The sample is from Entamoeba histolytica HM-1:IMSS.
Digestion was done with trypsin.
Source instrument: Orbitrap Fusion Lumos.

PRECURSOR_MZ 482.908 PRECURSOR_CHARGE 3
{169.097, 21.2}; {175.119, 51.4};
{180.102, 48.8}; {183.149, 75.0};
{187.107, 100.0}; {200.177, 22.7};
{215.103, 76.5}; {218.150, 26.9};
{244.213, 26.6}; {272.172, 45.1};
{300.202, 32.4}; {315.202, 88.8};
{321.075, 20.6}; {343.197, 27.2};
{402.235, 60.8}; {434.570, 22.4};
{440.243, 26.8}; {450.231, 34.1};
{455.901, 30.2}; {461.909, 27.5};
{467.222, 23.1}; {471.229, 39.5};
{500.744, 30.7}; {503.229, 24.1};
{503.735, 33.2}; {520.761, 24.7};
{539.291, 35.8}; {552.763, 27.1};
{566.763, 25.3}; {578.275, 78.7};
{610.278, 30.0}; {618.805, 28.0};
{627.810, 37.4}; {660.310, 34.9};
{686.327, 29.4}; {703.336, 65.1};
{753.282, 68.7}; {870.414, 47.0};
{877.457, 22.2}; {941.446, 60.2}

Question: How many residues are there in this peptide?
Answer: A total of 13 residues.

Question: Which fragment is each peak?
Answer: 200.177: a2, 218.150: y2, 315.202: y3, 343.197: b3, 402.235: y4, 471.229: y9-CH4SO^2, 503.229: y9^2, 520.761: y10-CH4SO^2, 539.291: y5, 552.763: y10^2, 566.763: b10^2, 578.275: y11-CH4SO^2, 610.278: y11^2, 686.327: y6, 870.414: y8-CH4SO, 941.446: y9-CH4SO

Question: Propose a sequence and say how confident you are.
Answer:
#1 KVDVATM(ox)M(ox)HSPAK: 0.99